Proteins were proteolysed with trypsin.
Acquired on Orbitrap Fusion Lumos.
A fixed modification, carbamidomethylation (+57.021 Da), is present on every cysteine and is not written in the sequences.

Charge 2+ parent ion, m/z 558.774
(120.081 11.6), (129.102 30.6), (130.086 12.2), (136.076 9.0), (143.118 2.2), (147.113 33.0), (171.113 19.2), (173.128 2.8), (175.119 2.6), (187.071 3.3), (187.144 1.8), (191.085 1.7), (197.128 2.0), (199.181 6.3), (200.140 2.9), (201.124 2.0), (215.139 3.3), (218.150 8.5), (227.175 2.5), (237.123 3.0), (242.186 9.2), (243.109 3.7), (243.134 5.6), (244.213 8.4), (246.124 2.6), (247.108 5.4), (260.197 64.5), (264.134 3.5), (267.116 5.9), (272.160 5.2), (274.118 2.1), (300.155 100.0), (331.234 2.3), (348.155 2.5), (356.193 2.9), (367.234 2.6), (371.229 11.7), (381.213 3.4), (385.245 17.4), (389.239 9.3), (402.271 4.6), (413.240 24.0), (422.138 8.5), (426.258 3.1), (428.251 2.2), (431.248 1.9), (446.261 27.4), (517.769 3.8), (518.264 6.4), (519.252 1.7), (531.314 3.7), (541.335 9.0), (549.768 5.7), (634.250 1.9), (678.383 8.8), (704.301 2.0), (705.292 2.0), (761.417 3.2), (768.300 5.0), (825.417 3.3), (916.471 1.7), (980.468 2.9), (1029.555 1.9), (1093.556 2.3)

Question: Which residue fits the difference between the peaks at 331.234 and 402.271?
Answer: The distance between the peaks is 71.037, which fits the residue mass of alanine (A), 71.037.

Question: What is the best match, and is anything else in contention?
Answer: QYM[Oxidation]FEALAK 99%

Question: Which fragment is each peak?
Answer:
120.081  immonium F
129.102  y1-H2O
130.086  y1-NH3
136.076  immonium Y
147.113  y1
200.140  y2-H2O
201.124  y2-NH3
218.150  y2
264.134  a2
274.118  b2-H2O
331.234  y3
348.155  FEA internal
385.245  y4-NH3
402.271  y4
422.138  b3-NH3
531.314  y5
549.768  p-H2O++
678.383  y6
761.417  y7-CH4SO
768.300  b6-H2O
825.417  y7

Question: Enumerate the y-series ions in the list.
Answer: y1, y2, y3, y4, y5, y6 and y7.

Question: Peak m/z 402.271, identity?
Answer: Peak m/z 402.271 -> y4: the last 4 residues (ALAK), charge 1+.